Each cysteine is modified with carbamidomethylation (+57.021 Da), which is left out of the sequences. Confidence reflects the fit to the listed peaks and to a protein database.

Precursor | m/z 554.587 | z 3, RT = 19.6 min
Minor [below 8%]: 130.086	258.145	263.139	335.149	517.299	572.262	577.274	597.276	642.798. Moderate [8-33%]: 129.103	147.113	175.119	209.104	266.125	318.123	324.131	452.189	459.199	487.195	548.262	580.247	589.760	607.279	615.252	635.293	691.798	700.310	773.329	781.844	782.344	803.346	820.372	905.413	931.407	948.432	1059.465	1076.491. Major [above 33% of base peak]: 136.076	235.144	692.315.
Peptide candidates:
#1 VYDAHQQQGSNVCR 99%
PTMs: only the fixed ones
Elemental formula: C67H104N24O24S
Share of listed intensity explained: 82%
Cleavages seen: 12 of 13
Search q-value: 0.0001
From protein: LDL receptor related protein 1 (LRP1, A0A671UYE3)
Position in protein: 826-839
Neutral mass: 1660.739 Da
Order taken from the database: N11-V12
Peak labels:
* 175.119 = y1
* 335.149 = y2
* 548.262 = y4
* 635.293 = y5
* 692.315 = y6
* 820.372 = y7
* 948.432 = y8
* 1076.491 = y9
* 607.279 = y10^2
* 642.798 = y11^2
* 700.310 = y12^2
* 781.844 = y13^2
* 263.139 = b2
* 318.123 = y2-17
* 803.346 = y7-17
* 931.407 = y8-17
* 1059.465 = y9-17
* 691.798 = y12-17^2
* 773.329 = y13-17^2
* 235.144 = a2
* 209.104 = int AH
* 266.125 = int HQ
* 324.131 = int DAH
* 452.189 = int DAHQ
* 487.195 = int YDAH
* 136.076 = imm(Y)
* 782.344 = y13^2 M+1

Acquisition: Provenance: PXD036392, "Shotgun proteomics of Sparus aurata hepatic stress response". Source organism: Sparus aurata. The protease here was trypsin. Acquisition instrument: Q Exactive.